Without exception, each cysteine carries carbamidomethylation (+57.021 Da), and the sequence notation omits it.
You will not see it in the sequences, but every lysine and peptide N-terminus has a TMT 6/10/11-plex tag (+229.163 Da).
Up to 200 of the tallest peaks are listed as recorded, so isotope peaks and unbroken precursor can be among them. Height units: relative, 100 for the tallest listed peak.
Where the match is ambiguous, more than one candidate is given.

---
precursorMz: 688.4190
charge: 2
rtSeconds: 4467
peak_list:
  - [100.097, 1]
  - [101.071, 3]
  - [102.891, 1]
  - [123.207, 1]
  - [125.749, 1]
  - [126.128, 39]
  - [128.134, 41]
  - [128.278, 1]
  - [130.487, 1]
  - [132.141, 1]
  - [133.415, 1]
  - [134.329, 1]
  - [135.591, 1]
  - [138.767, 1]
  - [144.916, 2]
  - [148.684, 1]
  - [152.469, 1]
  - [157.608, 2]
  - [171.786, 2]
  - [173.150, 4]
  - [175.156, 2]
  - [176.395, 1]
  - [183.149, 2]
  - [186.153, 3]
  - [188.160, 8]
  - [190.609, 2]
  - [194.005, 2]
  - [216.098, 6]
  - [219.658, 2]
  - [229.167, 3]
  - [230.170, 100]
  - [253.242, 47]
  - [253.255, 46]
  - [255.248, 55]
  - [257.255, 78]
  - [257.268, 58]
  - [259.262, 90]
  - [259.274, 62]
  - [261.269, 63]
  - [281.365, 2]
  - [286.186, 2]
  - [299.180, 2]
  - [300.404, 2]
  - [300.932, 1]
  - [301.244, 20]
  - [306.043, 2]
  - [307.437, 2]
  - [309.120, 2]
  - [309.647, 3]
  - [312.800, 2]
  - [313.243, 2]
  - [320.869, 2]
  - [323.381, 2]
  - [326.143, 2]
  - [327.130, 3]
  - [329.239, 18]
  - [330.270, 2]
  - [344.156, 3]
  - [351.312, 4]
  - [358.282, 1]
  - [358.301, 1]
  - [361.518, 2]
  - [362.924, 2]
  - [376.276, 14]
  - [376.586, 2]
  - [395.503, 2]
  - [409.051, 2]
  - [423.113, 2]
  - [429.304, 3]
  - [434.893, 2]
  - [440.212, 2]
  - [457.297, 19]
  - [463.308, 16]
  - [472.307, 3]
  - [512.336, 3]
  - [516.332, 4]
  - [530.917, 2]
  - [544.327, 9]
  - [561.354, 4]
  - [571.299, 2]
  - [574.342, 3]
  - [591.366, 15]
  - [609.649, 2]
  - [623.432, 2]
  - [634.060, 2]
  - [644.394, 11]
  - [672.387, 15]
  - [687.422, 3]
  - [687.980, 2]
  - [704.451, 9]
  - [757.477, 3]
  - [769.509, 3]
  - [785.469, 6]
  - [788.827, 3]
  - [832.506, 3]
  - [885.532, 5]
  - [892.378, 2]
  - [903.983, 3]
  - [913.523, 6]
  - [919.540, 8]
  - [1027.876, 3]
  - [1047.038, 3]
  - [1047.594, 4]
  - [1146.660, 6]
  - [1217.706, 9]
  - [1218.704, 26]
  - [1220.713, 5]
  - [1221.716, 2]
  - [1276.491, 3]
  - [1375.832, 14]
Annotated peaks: 376.276 y(1) +K | 463.308 y(2) +S | 591.366 y(3) +Q | 704.451 y(4) +L | 832.506 y(5) +Q | 919.540 y(6) +S | 1047.594 y(7) +Q | 329.239 b(1) +V | 457.297 b(2) +Q | 544.327 b(3) +S | 672.387 b(4) +Q | 785.469 b(5) +L | 913.523 b(6) +Q | 574.342 y(3)-NH3 | 301.244 a(1) | 429.304 a(2) | 516.332 a(3) | 644.394 a(4) | 757.477 a(5) | 885.532 a(6) | 1375.832 precursor | 101.071 imm Q | 230.170 whole tag | 126.128 reporter ion | 128.134 reporter ion
Top hit: VQSQLQSK
Conf.: secure, 99%
Modified residues: only the fixed ones
Error: -0.2 ppm
Intensity explained: 36%
Backbone bonds with an ion: 7 of 7
Order not shown by the fragments: none

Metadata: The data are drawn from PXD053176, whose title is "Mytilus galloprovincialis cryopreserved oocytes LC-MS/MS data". Source organism: Mytilus galloprovincialis. Experimental condition: material: oocytes; multiplexed conditions: seawater control, DMSO 1.5 M, ethylene glycol 1.5 M, each cryoprotectant with flash freezing or monitored slow freezing; fraction: 5. The sample was digested using trypsin. Spectrometer: LTQ Orbitrap Elite.